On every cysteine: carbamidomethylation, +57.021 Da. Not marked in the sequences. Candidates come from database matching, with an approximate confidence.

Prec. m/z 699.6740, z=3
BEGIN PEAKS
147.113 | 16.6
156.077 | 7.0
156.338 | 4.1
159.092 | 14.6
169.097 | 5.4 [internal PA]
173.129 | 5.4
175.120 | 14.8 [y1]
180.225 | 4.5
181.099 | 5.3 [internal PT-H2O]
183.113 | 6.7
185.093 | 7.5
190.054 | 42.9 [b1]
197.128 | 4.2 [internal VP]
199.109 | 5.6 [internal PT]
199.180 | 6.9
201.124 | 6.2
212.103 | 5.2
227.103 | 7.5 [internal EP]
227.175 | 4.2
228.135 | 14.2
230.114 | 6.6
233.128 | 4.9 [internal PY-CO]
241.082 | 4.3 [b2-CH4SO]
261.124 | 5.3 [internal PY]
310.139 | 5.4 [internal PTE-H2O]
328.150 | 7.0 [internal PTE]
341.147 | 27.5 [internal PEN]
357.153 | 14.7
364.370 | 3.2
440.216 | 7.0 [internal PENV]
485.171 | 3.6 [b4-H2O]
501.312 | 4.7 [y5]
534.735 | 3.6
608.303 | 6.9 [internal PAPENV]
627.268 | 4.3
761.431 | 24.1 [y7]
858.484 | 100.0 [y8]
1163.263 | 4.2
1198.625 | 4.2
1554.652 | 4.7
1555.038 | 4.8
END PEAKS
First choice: [+42.0106]-M[+15.9949]DPTEPAPENVPPYIAAAR, 90%
PTMs: acetylation on the N-terminus and oxidation on M1
Theoretical neutral mass: 2095.9885 Da
Mass error: +5.6 ppm
Share of listed intensity explained: 65%

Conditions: Material from Sordaria macrospora was analysed. Sample conditions: material: mycelium, biotin affinity-enriched proteins; medium: Biomalt maize medium. The peptides come from proteins digested with trypsin. Note that the instrument was Q Exactive HF. Note that fragments of known charge are reported as if singly charged.